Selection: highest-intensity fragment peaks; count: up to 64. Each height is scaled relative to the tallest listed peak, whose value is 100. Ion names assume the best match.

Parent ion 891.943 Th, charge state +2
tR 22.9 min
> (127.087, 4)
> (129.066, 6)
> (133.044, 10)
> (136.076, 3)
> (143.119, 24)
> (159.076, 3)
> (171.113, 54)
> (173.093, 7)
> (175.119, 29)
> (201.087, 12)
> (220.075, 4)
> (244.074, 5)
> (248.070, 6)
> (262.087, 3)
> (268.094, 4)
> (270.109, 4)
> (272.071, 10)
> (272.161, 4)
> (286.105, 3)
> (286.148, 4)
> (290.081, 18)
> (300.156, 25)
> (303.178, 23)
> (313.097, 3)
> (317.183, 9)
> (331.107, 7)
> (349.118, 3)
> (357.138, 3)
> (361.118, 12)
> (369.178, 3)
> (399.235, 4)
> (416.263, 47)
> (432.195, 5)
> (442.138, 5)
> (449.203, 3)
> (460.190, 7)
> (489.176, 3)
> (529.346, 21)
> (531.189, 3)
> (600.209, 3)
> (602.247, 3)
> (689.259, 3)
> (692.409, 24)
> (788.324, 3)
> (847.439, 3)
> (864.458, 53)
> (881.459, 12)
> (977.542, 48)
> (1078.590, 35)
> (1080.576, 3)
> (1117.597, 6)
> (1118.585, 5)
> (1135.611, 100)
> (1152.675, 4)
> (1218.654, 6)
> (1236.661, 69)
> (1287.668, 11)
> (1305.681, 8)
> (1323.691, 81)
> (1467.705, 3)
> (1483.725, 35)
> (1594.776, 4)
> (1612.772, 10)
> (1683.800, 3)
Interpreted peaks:
175.119	y1
303.178	y2
416.263	y3
529.346	y4
692.409	y5
864.458	y6
977.542	y7
1078.590	y8
1135.611	y9
1236.661	y10
1323.691	y11
1483.725	y12
1612.772	y13
1683.800	y14
171.113	b2
300.156	b3
460.190	b4
286.148	y2-NH3
399.235	y3-NH3
847.439	y6-NH3
1117.597	y9-H2O
1118.585	y9-NH3
1218.654	y10-H2O
1305.681	y11-H2O
788.324	b8-H2O
143.119	a2
272.161	a3
432.195	a4
159.076	internal TG
173.093	internal AE-CO
201.087	internal AE
220.075	internal C[+57.0215]S-CO
248.070	internal C[+57.0215]S
262.087	internal EC[+57.0215]-CO
272.071	internal EC[+57.0215]-H2O
290.081	internal EC[+57.0215]
331.107	internal C[+57.0215]ST-H2O
349.118	internal C[+57.0215]ST
361.118	internal AEC[+57.0215]
449.203	internal LD[+57.0215]Y
133.044	imm C(cam)
136.076	imm Y
Leading candidate: VAEC[+57.0215]STGTLD[+57.0215]YILQR
Estimated confidence: 0.90
Modified residues: carbamidomethylation on C4 and carbamidomethylation on D10; Elemental formula: C75H123N21O27S; Explained intensity: 89%; Bonds covered: 14 of 14; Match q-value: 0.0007; Protein: Alpha-ketoglutarate-dependent dioxygenase FTO (FTO, Q9C0B1); Protein's organism: Homo sapiens; Neutral mass: 1781.871 Da; Residues the ladder does not order: none

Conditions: The sample comes from Homo sapiens. Proteins were cut into peptides with trypsin. Measured on Q Exactive HF (HCD).